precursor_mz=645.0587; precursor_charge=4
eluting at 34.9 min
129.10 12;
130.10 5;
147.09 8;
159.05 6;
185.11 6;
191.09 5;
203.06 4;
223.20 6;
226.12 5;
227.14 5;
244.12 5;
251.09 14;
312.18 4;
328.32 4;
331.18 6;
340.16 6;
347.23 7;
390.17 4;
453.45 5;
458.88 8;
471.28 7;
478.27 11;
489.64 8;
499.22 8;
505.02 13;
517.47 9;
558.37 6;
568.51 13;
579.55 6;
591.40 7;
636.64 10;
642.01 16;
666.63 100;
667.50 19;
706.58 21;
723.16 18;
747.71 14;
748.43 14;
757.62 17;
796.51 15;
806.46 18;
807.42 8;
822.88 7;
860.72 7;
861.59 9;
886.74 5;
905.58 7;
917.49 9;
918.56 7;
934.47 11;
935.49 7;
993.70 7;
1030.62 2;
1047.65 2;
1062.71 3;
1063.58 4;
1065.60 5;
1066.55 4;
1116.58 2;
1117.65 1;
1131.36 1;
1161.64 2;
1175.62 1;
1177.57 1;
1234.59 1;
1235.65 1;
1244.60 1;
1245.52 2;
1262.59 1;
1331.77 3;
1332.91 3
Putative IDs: {"HLAAENRLTEM(ox)ETMQSQLMAEK": 0.95}
Elemental formula: C105H177N31O38S3; Mass error: +0.9 ppm; Intensity explained: 34%; Backbone bonds with an ion: 12 of 21; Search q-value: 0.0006; Protein match: Myosin-9 (Myh9, Q8VDD5)
What each peak is:
y1-H2O: 129.10
y1: 147.09
a2: 223.20
b2: 251.09
y3: 347.23
b8²⁺: 453.45
y4: 478.27
b13³⁺: 505.02
b10²⁺: 568.51
y5: 591.40
b11²⁺: 642.01
b12²⁺: 706.58
y7: 806.46
y7 iso1: 807.42
b8: 905.58
y8-NH3: 917.49
y8: 934.47
y8 iso1: 935.49
y9: 1065.60
y9 iso1: 1066.55

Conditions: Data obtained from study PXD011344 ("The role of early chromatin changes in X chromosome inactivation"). The sample was taken from Mus musculus. Sample conditions: strain: TX1072 female embryonic stem cell line or derived clone; material: embryonic stem cell nuclear extract; extract: anti-FLAG immunoprecipitation, on-bead digest. The peptides result from digestion with trypsin. MS2 spectra: HCD, acquired on Orbitrap Fusion. MS2 resolution: low (0.5 m/z tolerance).